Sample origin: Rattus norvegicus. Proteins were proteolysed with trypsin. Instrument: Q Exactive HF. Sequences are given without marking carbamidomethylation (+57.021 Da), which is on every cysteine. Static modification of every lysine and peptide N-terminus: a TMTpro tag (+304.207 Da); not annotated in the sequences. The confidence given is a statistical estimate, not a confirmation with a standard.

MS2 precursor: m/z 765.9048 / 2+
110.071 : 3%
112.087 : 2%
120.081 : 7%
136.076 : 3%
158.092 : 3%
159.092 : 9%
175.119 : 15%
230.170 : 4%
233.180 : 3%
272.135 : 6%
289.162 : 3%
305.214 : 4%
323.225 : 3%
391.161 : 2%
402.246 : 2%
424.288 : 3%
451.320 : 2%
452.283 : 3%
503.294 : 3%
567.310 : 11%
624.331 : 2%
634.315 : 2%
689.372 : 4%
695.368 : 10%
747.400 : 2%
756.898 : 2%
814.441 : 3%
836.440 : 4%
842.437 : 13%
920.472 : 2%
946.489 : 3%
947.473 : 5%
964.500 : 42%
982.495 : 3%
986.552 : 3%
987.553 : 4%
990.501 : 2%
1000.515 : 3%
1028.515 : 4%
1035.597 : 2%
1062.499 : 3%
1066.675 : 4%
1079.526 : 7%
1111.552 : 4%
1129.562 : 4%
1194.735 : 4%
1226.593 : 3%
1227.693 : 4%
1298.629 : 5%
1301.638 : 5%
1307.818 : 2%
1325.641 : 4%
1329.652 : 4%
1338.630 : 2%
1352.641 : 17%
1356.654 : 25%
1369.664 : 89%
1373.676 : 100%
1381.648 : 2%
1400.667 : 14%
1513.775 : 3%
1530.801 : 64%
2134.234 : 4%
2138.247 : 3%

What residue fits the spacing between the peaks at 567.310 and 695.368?
The spacing comes out at 128.058. That corresponds to glutamine (Q), residue mass 128.059.

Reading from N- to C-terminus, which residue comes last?
Arginine [R].

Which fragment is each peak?
imm. R-NH3 (112.087), imm. F (120.081), y1-NH3 (158.092), imm. W (159.092), y1 (175.119), y2-NH3 (272.135), y2 (289.162), whole tag (305.214), internal DQF (391.161), y3 (402.246), a1 (424.288), b1 (452.283), y4 (503.294), b2 (567.310), y5 (689.372), b3 (695.368), precursor-H2O^2+ (756.898), a4 (814.441), y6 (836.440), b4 (842.437), y7-H2O (946.489), y7-NH3 (947.473), y7 (964.500), a5 (1000.515), b5 (1028.515), y8-NH3 (1062.499), y8 (1079.526), b6-H2O (1111.552), b6 (1129.562), precursor (1530.801)

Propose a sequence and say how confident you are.
FDQFWTINR [confident, 99%]

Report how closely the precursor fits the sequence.
The deviation from the calculated m/z of 765.9049 is -0.1 ppm.